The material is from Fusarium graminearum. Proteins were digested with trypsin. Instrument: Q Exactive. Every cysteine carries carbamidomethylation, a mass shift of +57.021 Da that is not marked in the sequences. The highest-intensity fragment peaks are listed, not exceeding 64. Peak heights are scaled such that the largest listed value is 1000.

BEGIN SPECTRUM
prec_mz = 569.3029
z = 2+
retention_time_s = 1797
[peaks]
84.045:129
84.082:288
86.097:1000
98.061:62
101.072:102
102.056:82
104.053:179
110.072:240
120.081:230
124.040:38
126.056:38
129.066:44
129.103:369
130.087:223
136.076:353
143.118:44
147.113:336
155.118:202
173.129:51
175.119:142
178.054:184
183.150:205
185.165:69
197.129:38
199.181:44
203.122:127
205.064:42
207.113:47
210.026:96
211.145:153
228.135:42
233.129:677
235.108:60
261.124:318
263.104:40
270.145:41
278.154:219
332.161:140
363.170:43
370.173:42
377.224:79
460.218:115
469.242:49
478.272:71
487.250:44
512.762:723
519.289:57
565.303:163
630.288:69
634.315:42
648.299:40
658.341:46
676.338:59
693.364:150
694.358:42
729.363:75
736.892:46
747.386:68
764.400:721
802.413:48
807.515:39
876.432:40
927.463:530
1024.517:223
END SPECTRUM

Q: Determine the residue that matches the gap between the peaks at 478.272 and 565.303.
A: A residue mass of 87.032, that of serine (S), matches the observed gap of 87.031.

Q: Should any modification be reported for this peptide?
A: No reportable modification.

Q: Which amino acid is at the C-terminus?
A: Lysine [K].

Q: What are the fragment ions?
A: 147.113 = y1, 278.154 = y2, 377.224 = y3, 478.272 = y4, 565.303 = y5, 693.364 = y6, 764.400 = y7, 927.463 = y8, 1024.517 = y9, 512.762 = y9^2, 211.145 = b2, 129.103 = y1-H2O, 130.087 = y1-NH3, 261.124 = y2-NH3, 676.338 = y6-NH3, 183.150 = a2, 207.113 = int. YA-CO, 235.108 = int. YA, 332.161 = int. PYA, 363.170 = int. YAQ, 460.218 = int. PYAQ, 648.299 = int. PYAQST, 84.045 = imm Q-NH3, 84.082 = imm K-NH3, 86.097 = imm L/I, 101.072 = imm Q, 104.053 = imm M, 136.076 = imm Y

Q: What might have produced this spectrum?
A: IPYAQSTVMK, 99%

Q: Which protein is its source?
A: Enoyl reductase (ER) domain-containing protein (MDCFG202_LOCUS602472, A0A9N8RRP5, Gibberella zeae), residues 131 to 140; the same sequence is also encoded elsewhere (other genes: 1).

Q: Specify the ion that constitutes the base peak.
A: mz=86.097; ion=imm L/I; description=the immonium ion of leucine or isoleucine

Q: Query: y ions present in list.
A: y1, y2, y3, y4, y5, y6, y7, y8 and y9.

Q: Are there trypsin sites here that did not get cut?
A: None were missed.